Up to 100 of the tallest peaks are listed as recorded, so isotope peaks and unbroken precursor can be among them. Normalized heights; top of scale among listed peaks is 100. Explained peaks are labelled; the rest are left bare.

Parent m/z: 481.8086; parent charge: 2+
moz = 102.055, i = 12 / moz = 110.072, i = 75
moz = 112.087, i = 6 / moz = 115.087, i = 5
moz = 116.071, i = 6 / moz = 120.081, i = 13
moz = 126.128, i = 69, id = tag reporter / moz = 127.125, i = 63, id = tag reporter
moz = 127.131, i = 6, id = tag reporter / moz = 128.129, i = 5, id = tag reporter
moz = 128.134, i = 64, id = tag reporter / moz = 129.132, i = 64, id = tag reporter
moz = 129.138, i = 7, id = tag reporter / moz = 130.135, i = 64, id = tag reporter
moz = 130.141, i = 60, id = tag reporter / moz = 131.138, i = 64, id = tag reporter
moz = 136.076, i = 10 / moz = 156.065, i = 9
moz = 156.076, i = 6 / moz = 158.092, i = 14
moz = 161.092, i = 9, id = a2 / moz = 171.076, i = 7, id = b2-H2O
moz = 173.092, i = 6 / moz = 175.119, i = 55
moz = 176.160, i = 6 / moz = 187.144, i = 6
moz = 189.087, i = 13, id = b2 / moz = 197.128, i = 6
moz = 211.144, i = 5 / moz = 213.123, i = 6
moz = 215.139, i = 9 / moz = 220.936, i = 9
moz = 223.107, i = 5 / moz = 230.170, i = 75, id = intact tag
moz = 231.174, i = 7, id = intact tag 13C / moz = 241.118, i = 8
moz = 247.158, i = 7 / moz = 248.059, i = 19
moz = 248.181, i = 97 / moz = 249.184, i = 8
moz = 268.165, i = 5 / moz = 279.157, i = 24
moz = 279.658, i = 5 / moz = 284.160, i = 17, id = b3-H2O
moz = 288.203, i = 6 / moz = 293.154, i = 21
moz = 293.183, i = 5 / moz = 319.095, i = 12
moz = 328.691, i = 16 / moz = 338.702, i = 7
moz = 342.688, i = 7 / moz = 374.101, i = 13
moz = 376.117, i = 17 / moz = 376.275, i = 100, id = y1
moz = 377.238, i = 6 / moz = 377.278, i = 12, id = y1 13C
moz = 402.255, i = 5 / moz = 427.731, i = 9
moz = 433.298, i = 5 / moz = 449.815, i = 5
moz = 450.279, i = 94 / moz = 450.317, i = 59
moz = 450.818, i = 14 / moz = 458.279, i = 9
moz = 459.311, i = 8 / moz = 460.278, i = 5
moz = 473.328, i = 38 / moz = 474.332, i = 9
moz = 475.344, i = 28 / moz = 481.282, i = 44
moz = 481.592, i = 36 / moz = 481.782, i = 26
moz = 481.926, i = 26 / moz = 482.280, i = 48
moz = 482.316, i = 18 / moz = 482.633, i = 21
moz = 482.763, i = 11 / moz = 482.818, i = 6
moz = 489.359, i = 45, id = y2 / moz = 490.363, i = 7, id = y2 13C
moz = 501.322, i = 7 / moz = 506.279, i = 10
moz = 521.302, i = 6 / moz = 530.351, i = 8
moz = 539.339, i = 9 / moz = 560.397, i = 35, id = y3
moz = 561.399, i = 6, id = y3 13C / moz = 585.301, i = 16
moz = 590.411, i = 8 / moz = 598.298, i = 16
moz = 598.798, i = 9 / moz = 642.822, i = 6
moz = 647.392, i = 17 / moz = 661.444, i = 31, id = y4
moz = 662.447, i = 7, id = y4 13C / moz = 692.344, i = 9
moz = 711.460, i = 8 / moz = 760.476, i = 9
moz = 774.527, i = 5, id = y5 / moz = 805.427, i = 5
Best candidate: TSLTALK(tmt)
Certainty: high
Chemical formula: C40[13C]4H80N9[15N]O13
Monoisotopic mass: 961.6011 Da
Matched intensity: 41%
Neutral mass: 961.603 Da

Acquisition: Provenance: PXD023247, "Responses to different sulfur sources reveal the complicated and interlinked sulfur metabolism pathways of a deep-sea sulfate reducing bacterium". Biological source: Oceanidesulfovibrio marinus. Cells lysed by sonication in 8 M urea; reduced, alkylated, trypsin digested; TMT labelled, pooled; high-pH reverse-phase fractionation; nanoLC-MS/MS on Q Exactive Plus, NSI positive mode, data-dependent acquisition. Recorded for this sample: run type: fraction series; strain: CS1; material: cells. The protease used was trypsin. Acquisition details: instrument Q Exactive Plus, fragmentation HCD.